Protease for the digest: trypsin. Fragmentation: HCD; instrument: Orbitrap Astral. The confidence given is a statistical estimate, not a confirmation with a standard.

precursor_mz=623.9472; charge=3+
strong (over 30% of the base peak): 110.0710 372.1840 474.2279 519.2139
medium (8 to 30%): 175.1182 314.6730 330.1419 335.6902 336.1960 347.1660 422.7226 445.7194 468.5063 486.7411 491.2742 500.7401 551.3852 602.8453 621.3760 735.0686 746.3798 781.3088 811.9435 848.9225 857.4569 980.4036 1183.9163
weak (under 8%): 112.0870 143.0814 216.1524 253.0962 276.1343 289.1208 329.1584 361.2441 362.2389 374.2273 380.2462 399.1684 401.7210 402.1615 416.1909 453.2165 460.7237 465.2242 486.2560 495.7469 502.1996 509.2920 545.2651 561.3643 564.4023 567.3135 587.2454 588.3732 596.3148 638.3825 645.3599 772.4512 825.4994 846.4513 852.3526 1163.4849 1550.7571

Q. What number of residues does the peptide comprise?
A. Residue count: 15.

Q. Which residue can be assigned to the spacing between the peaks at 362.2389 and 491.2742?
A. Gap: 129.0353 | Match: glutamate (E) | Residue mass: 129.0426

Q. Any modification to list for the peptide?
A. Yes, list a TMTpro tag on the N-terminus.

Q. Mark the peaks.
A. 175.12 y1 +R, 347.17 y3 +GD, 519.21 y5 +GD, 781.31 y7 +FD, 852.35 y8 +A, 980.40 y10 +GA, 362.24 b1 +[+304.2071]-G, 491.27 b2 +E, 314.67 b3^2 +H, 372.18 b4^2 +D, 445.72 b5^2 +F, 474.23 b6^2 +G, 545.27 b8^2 +AA, 329.16 y3-18, 330.14 y3-17, 465.22 b6-18^2, 500.74 b7-18^2, 143.08 internal AA, 276.13 internal FGA, 110.07 imm(H), 112.09 imm(R-17)

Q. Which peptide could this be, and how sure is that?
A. [+304.2071]-GEHDFGAAFDGDGDR
Posterior probability: 0.99

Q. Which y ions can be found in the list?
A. y1, y3, y5, y7, y8 and y10.

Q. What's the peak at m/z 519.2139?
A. For m/z 519.2139, the assignment is y5: the last 5 residues (GDGDR), charge 1+.

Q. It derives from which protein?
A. Phosphoglucomutase-1 (PGM1, P36871), residues 279 to 293.